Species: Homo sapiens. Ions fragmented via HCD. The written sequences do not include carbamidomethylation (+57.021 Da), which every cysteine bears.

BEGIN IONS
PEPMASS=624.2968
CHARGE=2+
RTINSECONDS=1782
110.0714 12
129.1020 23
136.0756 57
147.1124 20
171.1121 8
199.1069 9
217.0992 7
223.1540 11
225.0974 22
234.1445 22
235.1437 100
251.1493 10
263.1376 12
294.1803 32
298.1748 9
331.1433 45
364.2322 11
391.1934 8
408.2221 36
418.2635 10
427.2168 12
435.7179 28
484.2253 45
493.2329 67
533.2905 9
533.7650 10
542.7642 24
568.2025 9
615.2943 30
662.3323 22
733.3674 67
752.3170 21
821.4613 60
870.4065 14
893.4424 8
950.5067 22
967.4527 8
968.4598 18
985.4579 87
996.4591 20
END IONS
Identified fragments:
147.11 → y(1)
234.14 → y(2)
418.26 → y(4)
533.29 → y(5)
662.33 → y(6)
733.37 → y(7)
435.72 → y(8)^2
985.46 → y(9)
493.23 → y(9)^2
542.76 → y(10)^2
263.14 → b(2)
129.10 → y(1)-H2O
484.23 → y(9)-H2O^2
533.77 → y(10)-H2O^2
235.14 → a(2)
615.29 → p-H2O^2
110.07 → imm. H
136.08 → imm. Y
Likeliest peptide: YVN(+0.98)HAEDLASK
Confidence: near certain, 99%
Elemental formula: C54H82N14O20; Theoretical neutral mass: 1246.5830 Da; Share of listed intensity explained: 62%; Backbone bonds with an ion: 9 of 10; Protein: Cyclin-dependent kinase 14 (CDK14, O94921); Location: 388-398; Species: Homo sapiens; Measured neutral mass: 1246.579 Da; Residues whose order the peaks leave open: L8-A9